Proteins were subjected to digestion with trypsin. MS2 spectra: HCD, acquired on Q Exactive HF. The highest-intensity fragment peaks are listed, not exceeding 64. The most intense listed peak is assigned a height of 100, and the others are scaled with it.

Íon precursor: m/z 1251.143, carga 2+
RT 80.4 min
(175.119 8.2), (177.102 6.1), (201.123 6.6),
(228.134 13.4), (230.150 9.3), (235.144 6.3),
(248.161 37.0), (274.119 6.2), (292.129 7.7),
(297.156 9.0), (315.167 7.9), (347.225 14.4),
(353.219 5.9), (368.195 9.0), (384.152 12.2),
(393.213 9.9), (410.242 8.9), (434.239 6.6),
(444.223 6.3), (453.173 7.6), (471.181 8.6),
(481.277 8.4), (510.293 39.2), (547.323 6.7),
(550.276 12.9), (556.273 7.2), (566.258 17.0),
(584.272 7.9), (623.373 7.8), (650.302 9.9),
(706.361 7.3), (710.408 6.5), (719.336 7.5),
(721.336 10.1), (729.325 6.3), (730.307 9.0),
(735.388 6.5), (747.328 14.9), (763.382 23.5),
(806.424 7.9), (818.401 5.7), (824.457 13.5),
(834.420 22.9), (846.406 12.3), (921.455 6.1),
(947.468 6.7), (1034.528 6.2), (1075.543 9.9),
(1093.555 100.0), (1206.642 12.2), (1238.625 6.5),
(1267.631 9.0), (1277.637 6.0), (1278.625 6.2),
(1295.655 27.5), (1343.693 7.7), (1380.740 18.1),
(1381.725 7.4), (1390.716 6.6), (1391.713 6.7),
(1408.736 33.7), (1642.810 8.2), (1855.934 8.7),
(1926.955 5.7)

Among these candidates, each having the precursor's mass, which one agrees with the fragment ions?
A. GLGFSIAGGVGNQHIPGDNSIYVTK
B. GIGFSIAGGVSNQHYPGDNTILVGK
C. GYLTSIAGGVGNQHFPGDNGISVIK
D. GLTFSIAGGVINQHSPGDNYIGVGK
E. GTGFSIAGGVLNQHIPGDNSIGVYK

Candidate A.

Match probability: 0.95
Assignments:
y2	248.161
y3	347.225
y4	510.293
y5	623.373
y6	710.408
y7	824.457
y10	1093.555
y11	1206.642
y12	1343.693
y15	1642.810
y18	1855.934
y19	1926.955
b3	228.134
b14	1295.655
b15	1408.736
y2-H2O	230.150
y8-H2O	921.455
y10-H2O	1075.543
b5-H2O	444.223
b14-H2O	1277.637
b14-NH3	1278.625
b15-H2O	1390.716
b15-NH3	1391.713
a15	1380.740
int. SI	201.123
int. GFS-H2O	274.119
int. GFS	292.129
int. NSI-H2O	297.156
int. NSI	315.167
int. PGDN	384.152
int. PGDNS	471.181
int. PGDNSI	584.272